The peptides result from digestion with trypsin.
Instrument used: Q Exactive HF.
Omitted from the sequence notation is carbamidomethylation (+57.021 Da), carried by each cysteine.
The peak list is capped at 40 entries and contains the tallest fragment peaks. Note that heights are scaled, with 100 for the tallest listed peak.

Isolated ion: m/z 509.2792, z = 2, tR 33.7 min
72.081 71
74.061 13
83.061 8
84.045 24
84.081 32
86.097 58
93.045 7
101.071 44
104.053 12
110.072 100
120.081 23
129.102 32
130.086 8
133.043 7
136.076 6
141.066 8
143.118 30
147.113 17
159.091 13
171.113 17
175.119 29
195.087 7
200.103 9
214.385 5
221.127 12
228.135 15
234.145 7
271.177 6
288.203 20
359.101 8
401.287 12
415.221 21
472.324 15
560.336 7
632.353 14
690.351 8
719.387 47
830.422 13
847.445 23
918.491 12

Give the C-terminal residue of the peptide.
Arginine, written R.

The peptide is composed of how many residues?
A total of 9 residues.

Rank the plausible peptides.
* VAQSCAILR (99%)

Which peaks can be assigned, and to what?
175.119 [y_1]; 288.203 [y_2]; 401.287 [y_3]; 472.324 [y_4]; 632.353 [y_5]; 719.387 [y_6]; 847.445 [y_7]; 918.491 [y_8]; 171.113 [b_2]; 830.422 [y_7-NH3]; 415.221 [y_7-H2O++]; 143.118 [a_2]; 271.177 [a_3]; 200.103 [internal AQ]; 72.081 [immonium V]; 84.045 [immonium Q-NH3]; 86.097 [immonium L/I]; 101.071 [immonium Q]; 133.043 [immonium C(cam)]

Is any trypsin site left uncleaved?
Zero.